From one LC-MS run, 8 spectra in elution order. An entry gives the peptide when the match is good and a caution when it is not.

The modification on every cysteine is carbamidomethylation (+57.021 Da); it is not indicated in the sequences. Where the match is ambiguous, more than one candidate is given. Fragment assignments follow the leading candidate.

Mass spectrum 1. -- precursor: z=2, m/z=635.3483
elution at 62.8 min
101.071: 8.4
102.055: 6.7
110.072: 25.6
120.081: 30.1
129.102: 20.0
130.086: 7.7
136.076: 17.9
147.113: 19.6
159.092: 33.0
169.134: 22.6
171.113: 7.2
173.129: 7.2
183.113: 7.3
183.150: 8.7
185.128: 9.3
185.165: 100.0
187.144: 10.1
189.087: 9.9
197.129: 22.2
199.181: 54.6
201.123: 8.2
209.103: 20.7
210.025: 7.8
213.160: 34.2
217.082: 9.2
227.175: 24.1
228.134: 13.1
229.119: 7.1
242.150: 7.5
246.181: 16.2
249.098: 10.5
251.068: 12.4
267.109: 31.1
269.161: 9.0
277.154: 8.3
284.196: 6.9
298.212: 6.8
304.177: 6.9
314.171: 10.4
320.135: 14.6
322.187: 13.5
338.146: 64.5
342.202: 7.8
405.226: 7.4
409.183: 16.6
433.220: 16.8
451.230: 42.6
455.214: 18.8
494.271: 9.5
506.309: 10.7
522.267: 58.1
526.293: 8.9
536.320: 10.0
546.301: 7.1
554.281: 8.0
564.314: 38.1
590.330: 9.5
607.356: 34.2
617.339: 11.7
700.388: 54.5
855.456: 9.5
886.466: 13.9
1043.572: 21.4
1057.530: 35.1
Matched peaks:
147.11  y1 +K
246.18  y2 +V
700.39  y6
886.47  y7 +W
1057.53  y9 +GN
213.16  b2 +LV
129.10  y1-H2O
130.09  y1-NH3
185.17  a2
455.21  internal PIED
554.28  internal PIEDV
102.06  imm E
159.09  imm W
Rank 1: LVGNWPIEDVK (99%)

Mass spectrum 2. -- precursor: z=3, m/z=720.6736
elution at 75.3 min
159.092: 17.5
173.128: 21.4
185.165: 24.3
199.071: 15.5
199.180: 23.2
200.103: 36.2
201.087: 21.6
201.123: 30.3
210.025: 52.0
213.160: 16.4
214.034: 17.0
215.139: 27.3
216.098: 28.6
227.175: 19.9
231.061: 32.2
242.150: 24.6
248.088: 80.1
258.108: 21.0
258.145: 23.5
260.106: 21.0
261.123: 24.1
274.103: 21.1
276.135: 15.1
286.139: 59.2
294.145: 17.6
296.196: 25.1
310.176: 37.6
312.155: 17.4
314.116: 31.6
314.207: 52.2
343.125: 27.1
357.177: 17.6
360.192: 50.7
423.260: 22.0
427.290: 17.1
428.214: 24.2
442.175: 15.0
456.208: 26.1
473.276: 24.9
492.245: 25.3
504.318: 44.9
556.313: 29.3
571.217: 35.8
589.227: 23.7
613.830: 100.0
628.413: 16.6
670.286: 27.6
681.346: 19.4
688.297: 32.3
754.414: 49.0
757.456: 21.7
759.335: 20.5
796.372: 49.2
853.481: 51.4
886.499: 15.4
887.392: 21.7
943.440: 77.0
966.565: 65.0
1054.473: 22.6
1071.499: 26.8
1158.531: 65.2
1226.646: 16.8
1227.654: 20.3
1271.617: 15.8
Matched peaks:
310.18  y2 +YK
423.26  y3 +L
681.35  y5 +EE
796.37  y6 +D
943.44  y7 +F
1071.50  y8 +Q
1158.53  y9 +S
1271.62  y10 +L
201.09  b2 +EA
589.23  b5 +MQE
688.30  b6 +V
759.34  b7 +A
887.39  b8 +Q
1054.47  y8-NH3
314.12  b3-H2O
442.18  b4-H2O
571.22  b5-H2O
670.29  b6-H2O
357.18  internal QEV
428.21  internal QEVA
Rank 1: EAMQEVAQLSQFDEELYK via the M+2 peak (99%)

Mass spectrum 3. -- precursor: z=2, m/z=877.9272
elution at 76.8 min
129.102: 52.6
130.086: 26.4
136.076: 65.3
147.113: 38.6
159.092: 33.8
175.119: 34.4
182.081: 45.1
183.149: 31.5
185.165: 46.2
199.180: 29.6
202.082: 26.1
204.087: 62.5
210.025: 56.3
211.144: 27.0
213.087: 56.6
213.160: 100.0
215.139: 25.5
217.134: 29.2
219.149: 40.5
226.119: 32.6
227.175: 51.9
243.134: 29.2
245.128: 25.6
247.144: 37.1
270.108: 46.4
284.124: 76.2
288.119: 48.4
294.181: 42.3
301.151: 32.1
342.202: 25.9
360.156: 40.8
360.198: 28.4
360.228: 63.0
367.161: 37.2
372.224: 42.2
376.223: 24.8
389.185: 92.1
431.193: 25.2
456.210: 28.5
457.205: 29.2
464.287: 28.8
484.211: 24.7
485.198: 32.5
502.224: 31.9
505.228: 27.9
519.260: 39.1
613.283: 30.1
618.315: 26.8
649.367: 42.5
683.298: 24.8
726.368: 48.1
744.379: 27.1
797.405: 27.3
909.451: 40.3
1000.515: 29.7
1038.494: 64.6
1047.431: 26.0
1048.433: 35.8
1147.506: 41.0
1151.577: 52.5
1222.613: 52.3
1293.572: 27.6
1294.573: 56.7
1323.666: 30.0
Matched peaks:
147.11  y1 +K
294.18  y2 +F
464.29  y4 +GL
649.37  y6 +GQ
909.45  y8 +ME
1038.49  y9 +E
1151.58  y10 +I
1222.61  y11 +A
1323.67  y12 +T
245.13  b2 +FP
360.16  b3 +D
431.19  b4 +A
129.10  y1-H2O
130.09  y1-NH3
217.13  a2
270.11  internal DAT-H2O
284.12  internal PDA
288.12  internal DAT
456.21  internal PDATA
Rank 1: FPDATAIEMEGQGLFK via the M+1 peak (99%)

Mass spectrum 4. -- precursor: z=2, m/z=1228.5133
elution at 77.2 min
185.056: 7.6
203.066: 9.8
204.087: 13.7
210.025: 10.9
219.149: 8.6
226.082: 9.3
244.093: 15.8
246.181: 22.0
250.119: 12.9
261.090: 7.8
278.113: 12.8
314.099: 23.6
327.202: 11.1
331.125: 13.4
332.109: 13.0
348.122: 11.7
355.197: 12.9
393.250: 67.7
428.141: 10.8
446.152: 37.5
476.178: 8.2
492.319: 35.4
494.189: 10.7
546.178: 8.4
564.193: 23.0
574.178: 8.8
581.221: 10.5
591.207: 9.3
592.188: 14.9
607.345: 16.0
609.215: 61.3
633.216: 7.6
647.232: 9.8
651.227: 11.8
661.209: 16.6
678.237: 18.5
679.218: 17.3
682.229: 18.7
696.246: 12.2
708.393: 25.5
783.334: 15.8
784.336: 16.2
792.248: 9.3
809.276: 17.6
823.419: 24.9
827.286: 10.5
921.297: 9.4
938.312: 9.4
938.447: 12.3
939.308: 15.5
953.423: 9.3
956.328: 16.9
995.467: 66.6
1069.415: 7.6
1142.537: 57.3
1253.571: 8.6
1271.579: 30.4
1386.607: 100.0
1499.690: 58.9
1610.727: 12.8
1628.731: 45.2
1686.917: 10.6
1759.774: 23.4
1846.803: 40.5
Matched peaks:
246.18  y2 +VK
393.25  y3 +F
492.32  y4 +V
607.35  y5 +D
708.39  y6 +T
823.42  y7 +D
938.45  y8 +D
995.47  y9 +G
1142.54  y10 +F
1271.58  y11 +E
1386.61  y12 +D
1499.69  y13 +I
1628.73  y14 +E
1759.77  y15 +M
1846.80  y16 +S
203.07  b2 +DS
332.11  b3 +E
446.15  b4 +N
609.22  b5 +Y
696.25  b6 +S
827.29  b7 +M
956.33  b8 +E
1069.42  b9 +I
1253.57  y11-H2O
1610.73  y14-H2O
185.06  b2-H2O
314.10  b3-H2O
428.14  b4-H2O
591.21  b5-H2O
592.19  b5-NH3
678.24  b6-H2O
679.22  b6-NH3
809.28  b7-H2O
938.31  b8-H2O
939.31  b8-NH3
581.22  a5
226.08  internal EN-H2O
244.09  internal EN
250.12  internal NY-CO
261.09  internal ME
278.11  internal NY
331.13  internal SEN
348.12  internal SME
494.19  internal SENY
Rank 1: DSENYSMEIDEFGDDTDVFVK via the M+1 peak (99%)

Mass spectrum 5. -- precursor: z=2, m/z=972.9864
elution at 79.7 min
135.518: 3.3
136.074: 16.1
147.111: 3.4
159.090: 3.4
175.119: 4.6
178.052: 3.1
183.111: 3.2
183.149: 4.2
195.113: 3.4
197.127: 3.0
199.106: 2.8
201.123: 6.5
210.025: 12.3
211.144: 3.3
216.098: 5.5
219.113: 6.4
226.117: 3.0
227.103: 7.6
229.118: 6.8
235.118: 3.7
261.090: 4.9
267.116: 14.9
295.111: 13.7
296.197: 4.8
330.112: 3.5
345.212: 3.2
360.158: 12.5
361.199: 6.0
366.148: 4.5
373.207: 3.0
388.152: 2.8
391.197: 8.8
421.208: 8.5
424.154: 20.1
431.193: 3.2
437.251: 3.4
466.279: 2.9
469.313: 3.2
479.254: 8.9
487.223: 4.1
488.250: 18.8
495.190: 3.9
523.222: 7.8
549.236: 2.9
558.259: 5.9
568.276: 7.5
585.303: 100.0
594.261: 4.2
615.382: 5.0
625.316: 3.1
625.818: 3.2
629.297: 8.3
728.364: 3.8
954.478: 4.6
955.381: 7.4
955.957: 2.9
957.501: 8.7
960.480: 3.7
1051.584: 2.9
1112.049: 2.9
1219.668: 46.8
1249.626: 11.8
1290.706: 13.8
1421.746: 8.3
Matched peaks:
147.11  y1 +K
615.38  y5
1051.58  y9
1219.67  y11 +PA
1290.71  y12 +A
1421.75  y13 +M
295.11  b2 +YM
424.15  b3 +E
523.22  b4 +V
469.31  y4-H2O
267.12  a2
360.16  internal MEV
391.20  internal YVQ
431.19  internal EVMA
136.07  imm Y
Rank 1: YMEVMAPASSYVQNLIK via the M+1 peak (99%)

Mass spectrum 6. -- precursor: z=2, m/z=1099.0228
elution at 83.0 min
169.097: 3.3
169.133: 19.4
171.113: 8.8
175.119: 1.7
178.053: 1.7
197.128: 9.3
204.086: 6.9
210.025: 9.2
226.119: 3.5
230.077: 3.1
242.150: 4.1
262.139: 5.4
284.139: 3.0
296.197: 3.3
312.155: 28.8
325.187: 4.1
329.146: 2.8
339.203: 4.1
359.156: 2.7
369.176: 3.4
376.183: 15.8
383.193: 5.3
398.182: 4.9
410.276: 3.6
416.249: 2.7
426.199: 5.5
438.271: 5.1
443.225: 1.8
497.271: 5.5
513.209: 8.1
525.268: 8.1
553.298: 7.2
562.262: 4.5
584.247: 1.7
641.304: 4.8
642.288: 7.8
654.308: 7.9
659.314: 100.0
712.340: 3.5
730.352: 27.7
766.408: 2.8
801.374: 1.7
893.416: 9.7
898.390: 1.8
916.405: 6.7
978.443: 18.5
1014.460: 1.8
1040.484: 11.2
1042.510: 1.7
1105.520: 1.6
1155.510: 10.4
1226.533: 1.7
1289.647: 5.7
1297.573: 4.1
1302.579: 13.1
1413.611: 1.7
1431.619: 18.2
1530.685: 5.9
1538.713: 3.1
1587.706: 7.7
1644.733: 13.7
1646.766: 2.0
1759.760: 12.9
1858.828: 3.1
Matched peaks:
262.14  y2 +DK
376.18  y3 +N
562.26  y4 +W
659.31  y5 +P
730.35  y6 +A
893.42  y7 +Y
1040.48  y8 +F
1155.51  y9 +D
1302.58  y10 +F
1431.62  y11 +E
1530.69  y12 +V
1587.71  y13 +G
1644.73  y14 +G
1759.76  y15 +D
1858.83  y16 +V
978.44  y17(2+) +P
171.11  b2 +LG
242.15  b3 +A
339.20  b4 +P
438.27  b5 +V
553.30  b6 +D
766.41  b9 +GGV
1538.71  b15
359.16  y3-NH3
641.30  y5-H2O
642.29  y5-NH3
712.34  y6-H2O
1413.61  y11-H2O
410.28  a5
169.10  internal AP
169.13  internal PV-CO
197.13  internal PV
226.12  internal GAP
230.08  internal ND
284.14  internal PW
312.16  internal PVD
325.19  internal GAPV
329.15  internal VDGG
369.18  internal PVDG
383.19  internal APVD
398.18  internal PWN
426.20  internal PVDGG
513.21  internal PWND
525.27  internal PVDGGV
Rank 1: LGAPVDGGVEFDFYAPWNDK (90%)

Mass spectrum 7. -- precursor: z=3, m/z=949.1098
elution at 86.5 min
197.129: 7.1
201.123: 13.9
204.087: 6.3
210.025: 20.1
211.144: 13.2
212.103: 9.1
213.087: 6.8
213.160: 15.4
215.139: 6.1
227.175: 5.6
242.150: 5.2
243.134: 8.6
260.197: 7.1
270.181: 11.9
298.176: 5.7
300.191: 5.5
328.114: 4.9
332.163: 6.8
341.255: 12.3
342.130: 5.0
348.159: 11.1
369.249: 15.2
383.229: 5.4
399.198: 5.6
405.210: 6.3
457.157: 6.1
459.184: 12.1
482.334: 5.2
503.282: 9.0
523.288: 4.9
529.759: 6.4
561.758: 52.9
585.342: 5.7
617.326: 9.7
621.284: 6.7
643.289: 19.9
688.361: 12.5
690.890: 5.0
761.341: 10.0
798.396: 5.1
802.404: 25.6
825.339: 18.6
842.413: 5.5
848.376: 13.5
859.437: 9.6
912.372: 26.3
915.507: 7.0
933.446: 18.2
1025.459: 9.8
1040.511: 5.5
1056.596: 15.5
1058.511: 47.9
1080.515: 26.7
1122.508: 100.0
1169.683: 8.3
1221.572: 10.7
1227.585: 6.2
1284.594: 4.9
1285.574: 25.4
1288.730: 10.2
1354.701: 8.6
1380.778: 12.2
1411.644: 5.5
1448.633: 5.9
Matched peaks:
260.20  y2 +IK
503.28  y4 +DQ
617.33  y5 +N
688.36  y6 +A
802.40  y7 +N
933.45  y8 +M
1080.52  y9 +F
1227.59  y10 +F
1284.59  y11 +G
201.12  b2 +SL
348.16  b3 +M(+15.99)
859.44  b8
842.41  b8-NH3
Rank 1: SLM(+15.99)IGNNIIEDTENGFFMNANDQIK via the M+1 peak (55%); alternatively SLM(+15.99)IGNNIIEDTEN(+0.98)GFFMNANDQIK (40%)
Either deamidation, or the instrument picked a heavier isotope.

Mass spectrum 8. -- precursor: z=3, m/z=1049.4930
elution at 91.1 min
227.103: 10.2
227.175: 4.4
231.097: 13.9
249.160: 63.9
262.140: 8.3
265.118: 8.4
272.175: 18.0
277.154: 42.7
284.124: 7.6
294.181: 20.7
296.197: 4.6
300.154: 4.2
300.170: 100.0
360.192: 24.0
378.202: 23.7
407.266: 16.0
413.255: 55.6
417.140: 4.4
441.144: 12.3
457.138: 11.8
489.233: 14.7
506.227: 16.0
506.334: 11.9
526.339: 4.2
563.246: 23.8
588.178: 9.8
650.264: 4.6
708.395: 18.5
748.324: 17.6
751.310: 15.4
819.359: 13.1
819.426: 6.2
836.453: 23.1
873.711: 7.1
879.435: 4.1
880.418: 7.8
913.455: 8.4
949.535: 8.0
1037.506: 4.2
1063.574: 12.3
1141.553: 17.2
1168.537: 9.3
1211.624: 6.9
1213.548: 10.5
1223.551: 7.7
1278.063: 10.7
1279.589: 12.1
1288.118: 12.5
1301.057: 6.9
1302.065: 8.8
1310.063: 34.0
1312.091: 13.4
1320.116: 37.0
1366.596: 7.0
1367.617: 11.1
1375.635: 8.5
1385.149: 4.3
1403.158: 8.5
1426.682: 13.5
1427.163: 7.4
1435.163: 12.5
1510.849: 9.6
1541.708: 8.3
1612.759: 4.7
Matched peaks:
294.18  y2 +FK
407.27  y3 +L
506.33  y4 +V
708.40  y6 +SD
836.45  y7 +Q
949.54  y8 +L
1063.57  y9 +N
1426.68  y12 +SEM(+15.99)
1541.71  y13 +D
1612.76  y14 +A
880.42  y15(2+) +F
1320.12  y23(2+)
1435.16  y25(2+) +TE
277.15  b2 +LY
378.20  b3 +T
819.43  y7-NH3
1288.12  y23-CH4SO(2+)
1375.64  y24-H2O(2+)
1403.16  y25-CH4SO(2+)
360.19  b3-H2O
489.23  b4-H2O
249.16  a2
Rank 1: LYTEPSSTLHQEFADSEM(+15.99)NLQSDVLFK via the M+1 peak (90%)

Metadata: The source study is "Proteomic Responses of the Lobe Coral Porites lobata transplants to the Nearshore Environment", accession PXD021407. The sample comes from Porites lobata. The sample: material: coral fragment; extract: host S9 post-mitochondrial protein fraction, tryptic digest. The proteins had been digested by trypsin. How were the spectra acquired? On Q Exactive, using HCD.